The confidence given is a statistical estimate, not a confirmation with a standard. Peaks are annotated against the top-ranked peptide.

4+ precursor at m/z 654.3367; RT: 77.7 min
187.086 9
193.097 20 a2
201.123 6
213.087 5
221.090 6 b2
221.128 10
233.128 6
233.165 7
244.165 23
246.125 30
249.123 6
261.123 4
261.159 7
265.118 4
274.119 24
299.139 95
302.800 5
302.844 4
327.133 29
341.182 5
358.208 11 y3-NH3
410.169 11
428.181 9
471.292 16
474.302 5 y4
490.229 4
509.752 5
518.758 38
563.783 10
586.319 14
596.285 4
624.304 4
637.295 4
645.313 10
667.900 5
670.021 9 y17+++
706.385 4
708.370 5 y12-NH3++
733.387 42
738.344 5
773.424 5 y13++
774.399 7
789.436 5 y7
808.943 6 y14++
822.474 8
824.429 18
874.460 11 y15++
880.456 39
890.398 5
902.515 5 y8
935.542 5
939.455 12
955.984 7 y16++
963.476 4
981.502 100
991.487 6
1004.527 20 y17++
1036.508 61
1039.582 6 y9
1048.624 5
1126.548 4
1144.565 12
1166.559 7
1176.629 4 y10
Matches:
1. GYLC[Carbamidomethyl]LPYMALQQHHLLSDVTVR [90%]
Modified residues: carbamidomethylation on C4 | Monoisotopic mass: 2613.3196 Da | Precursor mass error: -0.7 ppm | Explained intensity: 14% | Bond coverage: 11 of 21 | Protein: Late secretory pathway protein AVL9 homolog (Avl9, Q80U56) | Residues: 407-428 | Protein's organism: Mus musculus | Neutral mass: 2613.318 Da | Stretches of unproven order: G1-Y2, L3-L5, L10-Q12, L16-D18, V19-R22

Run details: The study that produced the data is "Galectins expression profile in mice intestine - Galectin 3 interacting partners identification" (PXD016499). The sample is from Mus musculus. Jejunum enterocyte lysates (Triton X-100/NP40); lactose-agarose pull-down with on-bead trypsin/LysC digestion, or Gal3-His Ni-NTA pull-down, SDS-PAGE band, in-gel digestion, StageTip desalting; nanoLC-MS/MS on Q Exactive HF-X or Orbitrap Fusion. Experimental condition: strain: C57BL/6; material: jejunum enterocytes. Proteins were digested with trypsin. Fragmentation was carried out by HCD.